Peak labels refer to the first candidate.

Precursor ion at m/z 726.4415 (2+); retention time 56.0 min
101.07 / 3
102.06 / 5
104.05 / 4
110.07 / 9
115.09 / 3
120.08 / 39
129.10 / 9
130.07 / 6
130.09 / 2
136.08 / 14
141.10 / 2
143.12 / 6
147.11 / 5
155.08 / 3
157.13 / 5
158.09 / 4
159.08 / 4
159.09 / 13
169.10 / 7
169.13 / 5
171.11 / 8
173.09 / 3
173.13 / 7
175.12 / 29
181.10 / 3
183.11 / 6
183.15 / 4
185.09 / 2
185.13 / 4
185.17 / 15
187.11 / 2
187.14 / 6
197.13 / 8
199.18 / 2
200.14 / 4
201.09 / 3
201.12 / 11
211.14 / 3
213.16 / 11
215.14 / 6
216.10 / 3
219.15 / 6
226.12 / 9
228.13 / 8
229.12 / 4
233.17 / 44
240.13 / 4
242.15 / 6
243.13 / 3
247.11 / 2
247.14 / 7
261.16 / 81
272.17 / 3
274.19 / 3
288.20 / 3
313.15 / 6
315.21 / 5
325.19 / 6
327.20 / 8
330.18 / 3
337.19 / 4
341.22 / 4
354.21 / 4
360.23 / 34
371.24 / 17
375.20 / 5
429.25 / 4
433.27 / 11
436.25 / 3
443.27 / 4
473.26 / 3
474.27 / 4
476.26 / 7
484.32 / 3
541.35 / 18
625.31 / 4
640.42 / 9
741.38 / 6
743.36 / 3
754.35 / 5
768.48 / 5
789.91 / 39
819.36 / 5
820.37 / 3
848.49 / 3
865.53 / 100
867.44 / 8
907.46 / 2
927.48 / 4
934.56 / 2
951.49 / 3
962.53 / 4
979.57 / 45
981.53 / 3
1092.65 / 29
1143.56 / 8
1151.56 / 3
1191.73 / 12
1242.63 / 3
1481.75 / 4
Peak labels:
y1 +R 175.12
y2 +V 274.19
y3 +P 371.24
y4 +L 484.32
y5 +G 541.35
y6 +V 640.42
y7 +Q 768.48
y8 +P 865.53
y8^2+ 433.27
y9 +N 979.57
y10 +L 1092.65
y11 +V 1191.73
b2 +LF 261.16
b3 +V 360.23
y1-NH3 158.09
y3-NH3 354.21
y9-NH3 962.53
a2 233.17
int. GL-CO 143.12
int. PV-CO 169.13
int. GL 171.11
int. LP-CO 183.15
int. VL-CO 185.17
int. PV 197.13
int. LN-CO 200.14
int. LP 211.14
int. VL 213.16
int. FV-CO 219.15
int. PQ 226.12
int. LN 228.13
int. FV 247.14
int. LNP 325.19
int. VLN 327.20
int. FVLN 474.27
Q immonium 101.07
F immonium 120.08
Top hit: LFVLNPQVGLPVR
Probability: 99%
Alternatives: none close
Calculated monoisotopic mass: 1450.8660 Da
Explained intensity: 65%
Stretches of unproven order: L1-F2

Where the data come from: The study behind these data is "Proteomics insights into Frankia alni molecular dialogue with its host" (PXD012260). Derived from Frankia alni ACN14a. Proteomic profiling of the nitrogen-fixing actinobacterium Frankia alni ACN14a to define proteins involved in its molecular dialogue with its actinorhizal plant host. The enzyme used for digestion was trypsin. Instrument of acquisition: Q Exactive.